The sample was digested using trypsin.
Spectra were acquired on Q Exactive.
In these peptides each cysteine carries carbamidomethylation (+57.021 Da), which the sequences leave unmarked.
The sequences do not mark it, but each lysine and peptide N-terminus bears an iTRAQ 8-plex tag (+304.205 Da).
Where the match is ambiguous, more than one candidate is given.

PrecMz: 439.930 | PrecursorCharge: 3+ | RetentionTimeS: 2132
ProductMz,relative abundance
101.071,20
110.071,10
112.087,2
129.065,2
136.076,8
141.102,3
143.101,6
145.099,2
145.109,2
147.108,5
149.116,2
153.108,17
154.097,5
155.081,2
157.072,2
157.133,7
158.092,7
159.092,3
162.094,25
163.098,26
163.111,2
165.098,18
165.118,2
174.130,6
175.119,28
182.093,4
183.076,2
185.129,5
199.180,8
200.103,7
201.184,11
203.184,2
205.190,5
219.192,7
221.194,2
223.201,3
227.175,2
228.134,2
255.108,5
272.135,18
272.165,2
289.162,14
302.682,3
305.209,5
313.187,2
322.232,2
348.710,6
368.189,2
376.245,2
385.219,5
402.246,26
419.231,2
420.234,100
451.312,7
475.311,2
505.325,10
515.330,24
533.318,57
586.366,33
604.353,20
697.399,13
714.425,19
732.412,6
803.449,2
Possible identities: {"DLAQALINR": "99%"}
Modifications: only the fixed ones
Matched intensity: 67%
Observed mass: 1316.768 Da
Labelled peaks: 101.071 = Imm-Q, 112.087 = Imm-R-NH3, 157.133 = LA-CO internal, 158.092 = y1-NH3, 175.119 = y1, 185.129 = LA internal, 199.180 = LI-CO internal, 200.103 = AQ internal, 227.175 = LI internal, 228.134 = IN internal, 272.135 = y2-NH3, 289.162 = y2, 305.209 = intact tag, 313.187 = LAQ internal, 385.219 = y3-NH3, 402.246 = y3, 420.234 = b1, 505.325 = a2, 515.330 = y4, 533.318 = b2, 586.366 = y5, 604.353 = b3, 697.399 = y6-NH3, 714.425 = y6, 732.412 = b4, 803.449 = b5